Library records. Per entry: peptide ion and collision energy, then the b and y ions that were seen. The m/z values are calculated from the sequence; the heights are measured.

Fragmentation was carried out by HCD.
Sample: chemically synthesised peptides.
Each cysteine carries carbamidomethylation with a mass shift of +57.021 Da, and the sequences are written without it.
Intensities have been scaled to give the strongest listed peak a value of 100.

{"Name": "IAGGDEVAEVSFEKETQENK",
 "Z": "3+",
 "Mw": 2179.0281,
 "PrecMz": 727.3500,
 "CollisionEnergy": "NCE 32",
 "mz": [147.113,185.128,242.150,261.156,299.171,390.198,414.198,518.257,543.241,619.305,620.296,642.309,669.830,734.352,748.347,769.870,819.404,876.442,883.926,941.457,969.950,998.461,1005.485,1033.979,1152.553,1239.585,1338.654,1467.696,1538.733],
 "intensity": [10,78,8,29,2,9,6,8,4,21,14,2,9,12,18,47,25,21,15,9,16,100,16,65,15,51,20,14,17],
 "annotation": ["y1","b2","b3","y2","b4","y3","b5","y4","b6","y5","y10(2+)","b7","y11(2+)","y12(2+)","y6","y13(2+)","y14(2+)","y7","y15(2+)","b10","y17(2+)","y18(2+)","y8","y19(2+)","y9","y10","y11","y12","y13"]}

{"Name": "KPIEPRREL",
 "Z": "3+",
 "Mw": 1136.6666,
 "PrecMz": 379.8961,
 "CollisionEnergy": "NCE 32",
 "mz": [132.102,335.703,400.225,417.246,456.767,468.282,505.293,670.399],
 "intensity": [2,36,8,3,8,2,100,3],
 "annotation": ["y1","y5(2+)","y6(2+)","y3","y7(2+)","b4","y8(2+)","y5"]}

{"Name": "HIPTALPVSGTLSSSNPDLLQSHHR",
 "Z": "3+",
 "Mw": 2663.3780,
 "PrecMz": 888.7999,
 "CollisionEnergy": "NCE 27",
 "mz": [175.119,251.150,312.178,536.269,551.791,633.372,664.327,777.411,890.495,918.453,1016.514,1073.056,1102.575,1108.582,1207.625,1216.618,1303.650,1390.682,1477.714],
 "intensity": [4,64,2,2,4,4,2,2,4,1,16,2,8,2,100,2,1,1,2],
 "annotation": ["y1","b2","y2","y4","y9(2+)","b6","y5","y6","y7","y17(2+)","y19(2+)","y20(2+)","y9","b22(2+)","y23(2+)","y10","y11","y12","y13"]}

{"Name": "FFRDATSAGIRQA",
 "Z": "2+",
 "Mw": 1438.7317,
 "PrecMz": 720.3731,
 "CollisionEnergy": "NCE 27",
 "mz": [218.114,295.144,374.215,451.245,544.320,566.272,611.820,615.357,675.849,702.389,803.437,874.474,953.448,989.501,1066.532],
 "intensity": [8,8,18,14,13,44,100,11,46,30,20,40,15,35,14],
 "annotation": ["y2","b2","y3","b3","y5","b4","b11(2+)","y6","b12(2+)","y7","y8","y9","b9","y10","b10"]}

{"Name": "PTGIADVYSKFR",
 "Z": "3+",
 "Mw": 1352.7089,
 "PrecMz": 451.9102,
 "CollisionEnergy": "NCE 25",
 "mz": [175.119,199.108,256.129,269.161,322.187,350.692,369.213,400.227,440.250,450.282,457.740,493.259,537.314,549.801,555.277,578.311,628.835,654.346,700.378,799.446,914.473,985.510],
 "intensity": [4,16,4,5,8,18,6,35,4,10,8,29,45,11,36,88,100,11,43,9,15,19],
 "annotation": ["y1","b2","b3","y4(2+)","y2","y5(2+)","b4","y6(2+)","b5","y3","y7(2+)","y8(2+)","y4","y9(2+)","b6","y10(2+)","y11(2+)","b7","y5","y6","y7","y8"]}

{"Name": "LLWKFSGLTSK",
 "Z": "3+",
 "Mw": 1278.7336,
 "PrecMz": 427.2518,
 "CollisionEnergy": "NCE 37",
 "mz": [147.113,227.175,234.145,335.193,434.250,448.277,505.298,527.290,592.330,739.398,832.472,867.493,1053.573],
 "intensity": [30,11,54,66,11,9,38,3,54,100,3,39,3],
 "annotation": ["y1","b2","y2","y3","y8(2+)","y4","y5","y9(2+)","y6","y7","b7","y8","y9"]}

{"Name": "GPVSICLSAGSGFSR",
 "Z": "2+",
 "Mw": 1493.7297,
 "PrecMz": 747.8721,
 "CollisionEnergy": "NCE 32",
 "mz": [155.081,175.119,254.150,262.151,341.182,454.266,466.241,521.243,553.273,610.294,614.297,681.331,719.361,768.363,881.448,942.471,1041.478,1154.562,1241.594,1340.663],
 "intensity": [48,14,16,4,14,5,4,1,4,23,3,23,4,56,38,1,100,29,60,9],
 "annotation": ["b2","y1","b3","y2","b4","b5","y4","y10(2+)","y5","y6","b6","y7","y14(2+)","y8","y9","b10","y10","y11","y12","y13"]}

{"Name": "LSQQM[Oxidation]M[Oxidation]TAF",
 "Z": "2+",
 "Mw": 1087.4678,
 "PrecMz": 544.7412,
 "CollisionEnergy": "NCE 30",
 "mz": [166.086,201.123,237.123,329.182,457.241,604.276,751.311,852.359,923.396],
 "intensity": [100,17,27,5,13,22,11,10,6],
 "annotation": ["y1","b2","y2","b3","b4","b5","b6","b7","b8"]}

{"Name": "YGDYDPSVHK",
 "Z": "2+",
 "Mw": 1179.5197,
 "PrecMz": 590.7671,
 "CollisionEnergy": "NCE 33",
 "mz": [147.113,221.092,284.172,336.119,383.240,423.211,470.272,480.725,499.182,509.235,567.325,614.209,682.352,845.415,897.362,960.442,1017.464,1034.421],
 "intensity": [8,23,38,49,4,3,5,3,2,7,100,12,22,17,1,17,34,2],
 "annotation": ["y1","b2","y2","b3","y3","y7(2+)","y4","y8(2+)","b4","y9(2+)","y5","b5","y6","y7","b8","y8","y9","b9"]}

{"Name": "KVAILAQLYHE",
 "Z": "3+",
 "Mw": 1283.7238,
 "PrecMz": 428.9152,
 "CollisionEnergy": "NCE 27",
 "mz": [148.060,228.171,263.192,281.137,285.119,298.710,299.208,345.166,362.739,380.685,412.292,448.183,525.376,561.267,596.413,689.325,724.472,760.362,873.446],
 "intensity": [5,2,3,8,70,14,11,6,2,4,98,56,100,64,34,27,17,23,2],
 "annotation": ["y1","b2","b5(2+)","y4(2+)","y2","b6(2+)","b3","y5(2+)","b7(2+)","y6(2+)","b4","y3","b5","y4","b6","y5","b7","y6","y7"]}